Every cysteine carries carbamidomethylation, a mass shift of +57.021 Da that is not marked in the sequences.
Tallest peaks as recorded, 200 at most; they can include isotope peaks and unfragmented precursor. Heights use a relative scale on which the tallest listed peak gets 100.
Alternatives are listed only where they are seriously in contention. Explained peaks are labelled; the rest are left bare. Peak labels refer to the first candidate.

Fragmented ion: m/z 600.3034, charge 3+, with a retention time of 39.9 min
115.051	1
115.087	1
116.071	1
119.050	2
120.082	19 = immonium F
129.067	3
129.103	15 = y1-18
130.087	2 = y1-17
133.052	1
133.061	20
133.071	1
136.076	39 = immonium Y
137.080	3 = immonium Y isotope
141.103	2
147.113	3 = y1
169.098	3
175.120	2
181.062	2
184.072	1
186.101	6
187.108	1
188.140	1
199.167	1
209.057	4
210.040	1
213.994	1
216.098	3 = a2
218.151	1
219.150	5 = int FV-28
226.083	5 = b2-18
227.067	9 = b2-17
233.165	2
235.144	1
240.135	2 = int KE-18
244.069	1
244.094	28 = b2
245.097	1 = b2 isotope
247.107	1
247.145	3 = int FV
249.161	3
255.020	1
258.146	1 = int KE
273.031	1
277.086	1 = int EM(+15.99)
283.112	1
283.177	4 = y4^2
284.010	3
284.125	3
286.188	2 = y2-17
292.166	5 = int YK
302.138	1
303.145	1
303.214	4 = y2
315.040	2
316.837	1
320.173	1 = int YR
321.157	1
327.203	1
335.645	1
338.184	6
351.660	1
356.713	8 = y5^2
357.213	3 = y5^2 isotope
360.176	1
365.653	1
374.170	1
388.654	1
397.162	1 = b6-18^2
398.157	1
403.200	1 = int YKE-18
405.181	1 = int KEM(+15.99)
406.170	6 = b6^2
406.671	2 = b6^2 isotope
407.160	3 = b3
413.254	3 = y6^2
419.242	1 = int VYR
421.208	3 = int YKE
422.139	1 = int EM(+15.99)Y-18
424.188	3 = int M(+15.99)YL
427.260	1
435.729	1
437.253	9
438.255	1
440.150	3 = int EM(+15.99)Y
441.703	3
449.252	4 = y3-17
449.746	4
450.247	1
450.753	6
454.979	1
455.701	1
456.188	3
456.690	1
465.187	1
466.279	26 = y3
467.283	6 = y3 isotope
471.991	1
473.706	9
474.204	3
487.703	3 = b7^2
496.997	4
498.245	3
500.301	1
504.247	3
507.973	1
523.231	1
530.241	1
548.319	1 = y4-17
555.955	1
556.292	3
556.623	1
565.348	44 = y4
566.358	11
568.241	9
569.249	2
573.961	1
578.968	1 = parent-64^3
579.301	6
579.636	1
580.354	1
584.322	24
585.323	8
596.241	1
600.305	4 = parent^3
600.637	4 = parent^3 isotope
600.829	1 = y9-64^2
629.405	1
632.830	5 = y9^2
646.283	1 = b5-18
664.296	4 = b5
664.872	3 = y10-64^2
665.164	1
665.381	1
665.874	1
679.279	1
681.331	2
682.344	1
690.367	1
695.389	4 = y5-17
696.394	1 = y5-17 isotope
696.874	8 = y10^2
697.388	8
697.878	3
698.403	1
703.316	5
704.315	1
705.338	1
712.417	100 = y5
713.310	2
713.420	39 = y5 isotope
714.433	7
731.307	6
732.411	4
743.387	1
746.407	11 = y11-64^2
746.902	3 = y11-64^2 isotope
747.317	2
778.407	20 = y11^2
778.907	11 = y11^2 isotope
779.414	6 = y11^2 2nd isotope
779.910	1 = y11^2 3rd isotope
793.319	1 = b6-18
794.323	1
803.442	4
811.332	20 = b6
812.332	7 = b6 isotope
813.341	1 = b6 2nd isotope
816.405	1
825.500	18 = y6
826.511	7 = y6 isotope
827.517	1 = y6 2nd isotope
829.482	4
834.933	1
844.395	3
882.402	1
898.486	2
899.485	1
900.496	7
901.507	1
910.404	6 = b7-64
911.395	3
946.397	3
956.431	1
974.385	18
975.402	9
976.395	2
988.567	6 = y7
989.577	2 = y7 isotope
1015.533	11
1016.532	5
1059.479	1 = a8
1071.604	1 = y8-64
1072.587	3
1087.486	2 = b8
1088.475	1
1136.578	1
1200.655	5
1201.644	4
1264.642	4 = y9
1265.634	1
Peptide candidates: {"DQYKEM(+15.99)YLFVYRK": "99%"}
Mass error: +6.9 ppm | Protein: Deoxyribonuclease-1-like 2 (DNASE1L2, Q92874) | Protein positions: 95-107 | Precursor neutral mass: 1797.888 Da

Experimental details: Taxonomy: Homo sapiens. Protease: trypsin. Fragmentation = HCD.